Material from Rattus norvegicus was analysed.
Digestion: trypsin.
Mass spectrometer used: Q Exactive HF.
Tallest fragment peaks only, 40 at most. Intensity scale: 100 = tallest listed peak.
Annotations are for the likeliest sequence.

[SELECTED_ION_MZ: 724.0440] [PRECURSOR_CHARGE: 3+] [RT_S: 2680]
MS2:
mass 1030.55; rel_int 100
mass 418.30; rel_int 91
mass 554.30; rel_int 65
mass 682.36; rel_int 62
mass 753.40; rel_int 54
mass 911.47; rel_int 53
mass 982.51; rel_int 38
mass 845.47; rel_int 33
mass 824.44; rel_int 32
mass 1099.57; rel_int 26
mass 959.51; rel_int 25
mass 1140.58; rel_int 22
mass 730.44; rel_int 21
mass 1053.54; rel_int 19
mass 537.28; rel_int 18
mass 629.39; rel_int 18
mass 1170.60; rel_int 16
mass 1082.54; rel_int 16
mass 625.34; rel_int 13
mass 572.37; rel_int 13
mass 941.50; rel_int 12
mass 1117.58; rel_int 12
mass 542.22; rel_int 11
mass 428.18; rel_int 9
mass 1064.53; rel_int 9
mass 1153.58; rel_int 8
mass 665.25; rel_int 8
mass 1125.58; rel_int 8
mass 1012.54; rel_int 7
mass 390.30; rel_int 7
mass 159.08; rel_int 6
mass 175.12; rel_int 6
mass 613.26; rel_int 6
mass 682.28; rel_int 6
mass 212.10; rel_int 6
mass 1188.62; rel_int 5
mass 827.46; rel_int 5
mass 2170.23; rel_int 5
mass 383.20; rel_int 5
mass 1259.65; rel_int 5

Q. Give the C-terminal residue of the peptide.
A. R (arginine).

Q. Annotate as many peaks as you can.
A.
* 175.12 = y1
* 554.30 = y5
* 625.34 = y6
* 682.36 = y7
* 753.40 = y8
* 824.44 = y9
* 911.47 = y10
* 982.51 = y11
* 1053.54 = y12
* 1140.58 = y13
* 418.30 = b1
* 572.37 = b3
* 629.39 = b4
* 730.44 = b5
* 845.47 = b6
* 959.51 = b7
* 1030.55 = b8
* 1117.58 = b9
* 1188.62 = b10
* 1259.65 = b11
* 383.20 = y3-NH3
* 537.28 = y5-NH3
* 827.46 = b6-H2O
* 941.50 = b7-H2O
* 1012.54 = b8-H2O
* 1099.57 = b9-H2O
* 1170.60 = b10-H2O
* 390.30 = a1
* 159.08 = internal GT
* 212.10 = internal PGG
* 428.18 = internal PGGTD
* 542.22 = internal PGGTDN

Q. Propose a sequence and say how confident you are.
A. [TMTpro]-LPGGTDNASAASAAGAPGPQR
Confidence: 0.99
Other candidates: -

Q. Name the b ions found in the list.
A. b1, b3, b4, b5, b6, b7, b8, b9, b10 and b11.